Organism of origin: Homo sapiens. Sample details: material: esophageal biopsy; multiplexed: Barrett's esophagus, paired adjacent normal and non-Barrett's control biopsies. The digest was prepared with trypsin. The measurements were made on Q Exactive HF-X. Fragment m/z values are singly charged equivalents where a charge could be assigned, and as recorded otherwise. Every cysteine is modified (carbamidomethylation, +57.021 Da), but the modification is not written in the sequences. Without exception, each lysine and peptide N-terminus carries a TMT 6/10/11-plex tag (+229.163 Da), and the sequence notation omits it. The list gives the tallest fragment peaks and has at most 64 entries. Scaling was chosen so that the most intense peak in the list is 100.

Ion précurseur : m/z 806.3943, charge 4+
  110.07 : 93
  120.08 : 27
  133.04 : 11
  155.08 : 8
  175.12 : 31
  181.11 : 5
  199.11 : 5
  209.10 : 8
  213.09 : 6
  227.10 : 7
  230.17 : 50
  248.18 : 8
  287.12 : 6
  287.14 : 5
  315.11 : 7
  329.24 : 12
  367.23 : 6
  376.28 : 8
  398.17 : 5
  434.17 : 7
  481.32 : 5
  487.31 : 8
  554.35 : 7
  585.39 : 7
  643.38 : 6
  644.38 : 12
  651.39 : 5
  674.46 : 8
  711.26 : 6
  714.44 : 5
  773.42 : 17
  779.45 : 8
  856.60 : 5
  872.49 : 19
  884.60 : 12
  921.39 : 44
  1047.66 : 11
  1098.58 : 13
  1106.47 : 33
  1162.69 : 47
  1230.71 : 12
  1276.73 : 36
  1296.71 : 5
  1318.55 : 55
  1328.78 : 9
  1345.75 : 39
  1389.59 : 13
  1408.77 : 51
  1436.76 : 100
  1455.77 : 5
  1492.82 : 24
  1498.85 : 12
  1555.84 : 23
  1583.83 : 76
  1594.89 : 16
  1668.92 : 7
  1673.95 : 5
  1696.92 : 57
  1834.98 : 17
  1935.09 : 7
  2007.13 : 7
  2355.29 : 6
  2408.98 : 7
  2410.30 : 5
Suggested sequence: KSPLYDNCFLHAPDGQPLCTCDR
Confidence: high, 99%
Chemical formula: C133[13C]8H218N36[15N]2O42S3
Monoisotopic mass: 3221.5462 Da
Explained intensity: 69%
Bonds covered: 14 of 22
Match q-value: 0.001
Taxon: Homo sapiens
Order taken from the database: K1-S2, P3-L4, P13-D14, G15-Q16, P17-L18, C19-D22
Assigned peaks:
110.07	imm. H
120.08	imm. F
133.04	imm. C(cam)
175.12	y1
181.11	int(HA-CO)
209.10	int(HA)
213.09	int(PD)
230.17	cleaved tag
398.17	int(PDGQ)
674.46	b2
711.26	y5
856.60	a4
884.60	b4
921.39	y7
1047.66	b5
1106.47	y9
1162.69	b6
1276.73	b7
1318.55	y11
1389.59	y12
1408.77	a8
1436.76	b8
1555.84	a9
1583.83	b9
1668.92	a10
1696.92	b10